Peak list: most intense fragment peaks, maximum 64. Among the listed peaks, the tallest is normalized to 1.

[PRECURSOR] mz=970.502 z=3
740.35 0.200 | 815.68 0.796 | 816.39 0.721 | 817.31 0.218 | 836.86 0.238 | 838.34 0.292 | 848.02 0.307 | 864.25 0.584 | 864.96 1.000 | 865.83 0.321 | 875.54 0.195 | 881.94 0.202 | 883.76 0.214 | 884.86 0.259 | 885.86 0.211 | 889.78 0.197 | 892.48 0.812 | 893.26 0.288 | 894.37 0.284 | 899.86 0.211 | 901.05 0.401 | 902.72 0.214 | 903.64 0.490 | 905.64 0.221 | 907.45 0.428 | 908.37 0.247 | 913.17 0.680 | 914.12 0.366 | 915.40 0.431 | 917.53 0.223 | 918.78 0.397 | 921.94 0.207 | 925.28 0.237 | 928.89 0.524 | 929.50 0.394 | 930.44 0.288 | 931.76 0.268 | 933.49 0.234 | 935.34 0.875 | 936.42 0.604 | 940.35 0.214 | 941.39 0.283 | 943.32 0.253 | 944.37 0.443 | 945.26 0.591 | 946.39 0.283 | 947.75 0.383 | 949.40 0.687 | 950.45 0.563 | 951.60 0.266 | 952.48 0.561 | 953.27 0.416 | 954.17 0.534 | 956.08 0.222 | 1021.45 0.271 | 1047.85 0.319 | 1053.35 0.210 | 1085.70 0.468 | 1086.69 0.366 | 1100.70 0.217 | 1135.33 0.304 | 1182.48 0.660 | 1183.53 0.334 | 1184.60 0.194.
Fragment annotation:
y8	816.39
b11	1182.48
y17^2+	928.89
y20^2+	1085.70
y9	929.50
b11 13C	1183.53
b19^2+	1047.85
y21^2+	1135.33
y9 13C	930.44
b17^2+	941.39
y19^2+	1021.45
y8 13C	817.31
b7	740.35
Top candidate: AEITLLVQGQEPPGFWDVLGGEPSEIK
Confidence: 0.90
Intensity explained: 20%
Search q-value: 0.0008
Measured neutral mass: 2908.484 Da
Residues whose order the peaks leave open: A1-L6, G9-Q10, P12-D17, G20-K27

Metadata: Digestion protease: trypsin. Fragmented by CID. Low-resolution MS/MS; allow 0.5 m/z on fragment masses.